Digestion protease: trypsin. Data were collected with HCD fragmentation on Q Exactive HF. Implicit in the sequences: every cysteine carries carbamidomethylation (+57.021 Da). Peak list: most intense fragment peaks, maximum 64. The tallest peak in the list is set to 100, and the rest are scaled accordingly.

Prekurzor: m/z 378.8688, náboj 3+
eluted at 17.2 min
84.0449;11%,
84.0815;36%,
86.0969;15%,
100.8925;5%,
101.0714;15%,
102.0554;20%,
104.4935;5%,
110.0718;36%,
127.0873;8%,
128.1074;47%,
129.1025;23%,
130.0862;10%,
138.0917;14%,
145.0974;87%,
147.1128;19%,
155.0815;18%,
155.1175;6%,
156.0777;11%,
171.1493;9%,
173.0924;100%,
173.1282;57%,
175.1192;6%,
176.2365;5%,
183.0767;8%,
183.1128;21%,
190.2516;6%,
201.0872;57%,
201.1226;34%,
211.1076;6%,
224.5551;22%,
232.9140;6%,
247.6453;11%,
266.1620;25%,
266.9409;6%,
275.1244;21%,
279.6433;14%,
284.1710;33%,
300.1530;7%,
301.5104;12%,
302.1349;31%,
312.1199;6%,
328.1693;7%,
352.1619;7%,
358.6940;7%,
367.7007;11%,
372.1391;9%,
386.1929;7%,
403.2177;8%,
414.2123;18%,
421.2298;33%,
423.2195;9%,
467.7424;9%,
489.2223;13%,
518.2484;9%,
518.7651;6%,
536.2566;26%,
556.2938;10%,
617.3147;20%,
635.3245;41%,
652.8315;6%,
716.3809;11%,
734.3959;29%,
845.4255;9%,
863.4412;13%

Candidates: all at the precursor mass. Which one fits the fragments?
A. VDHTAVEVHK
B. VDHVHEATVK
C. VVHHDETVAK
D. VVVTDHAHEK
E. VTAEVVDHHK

E, VTAEVVDHHK. Matched b and y ion counts: 3 for A, 2 for B, 1 for C, 1 for D and 10 for E.

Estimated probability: 99%
Peak identities: 147.1128 (y(1)), 284.1710 (y(2)), 421.2298 (y(3)), 536.2566 (y(4)), 635.3245 (y(5)), 734.3959 (y(6)), 367.7007 (y(6)²⁺), 863.4412 (y(7)), 467.7424 (y(8)²⁺), 201.1226 (b(2)), 129.1025 (y(1)-H2O), 130.0862 (y(1)-NH3), 266.1620 (y(2)-H2O), 403.2177 (y(3)-H2O), 518.2484 (y(4)-H2O), 617.3147 (y(5)-H2O), 716.3809 (y(6)-H2O), 358.6940 (y(6)-H2O²⁺), 845.4255 (y(7)-H2O), 423.2195 (y(7)-H2O²⁺), 183.1128 (b(2)-H2O), 173.1282 (a(2)), 300.1530 (AEV internal), 302.1349 (TAE internal), 352.1619 (VDH internal), 489.2223 (VDHH internal), 84.0449 (immonium E-H2O), 84.0815 (immonium K-NH3), 102.0554 (immonium E), 110.0718 (immonium H)